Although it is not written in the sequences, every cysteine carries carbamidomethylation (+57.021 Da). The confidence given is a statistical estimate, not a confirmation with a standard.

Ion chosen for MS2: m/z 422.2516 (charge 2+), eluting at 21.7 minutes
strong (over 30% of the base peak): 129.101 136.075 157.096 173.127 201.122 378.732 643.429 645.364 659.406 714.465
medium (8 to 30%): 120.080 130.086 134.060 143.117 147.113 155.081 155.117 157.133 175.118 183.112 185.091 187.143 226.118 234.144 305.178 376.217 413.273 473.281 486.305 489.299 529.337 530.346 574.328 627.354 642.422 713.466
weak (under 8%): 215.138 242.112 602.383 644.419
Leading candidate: SPGLLAASK
Estimated probability: 99%
Mods: none; Formula: C37H66N10O12; Mass error: +2.9 ppm; Intensity explained: 34%; Cleavages seen: 8 of 8; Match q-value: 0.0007; Organism: Caenorhabditis elegans; Stretches of unproven order: none
Assigned peaks: 378.73 y8++, 129.10 y1-H2O, 659.41 y7, 157.10 a2, 489.30 y5, 147.11 y1, 185.09 b2, 376.22 y4, 130.09 y1-NH3, 234.14 y2, 305.18 y3, 242.11 b3, 602.38 y6

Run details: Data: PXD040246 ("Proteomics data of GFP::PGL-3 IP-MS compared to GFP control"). Taxonomy: Caenorhabditis elegans. Experimental condition: material: embryos; treatment: heat stress (26 °C); extract: GFP-Trap immunoprecipitation. Peptides were produced with trypsin as the protease. Note that the data were acquired on Orbitrap Exploris 480 with HCD fragmentation.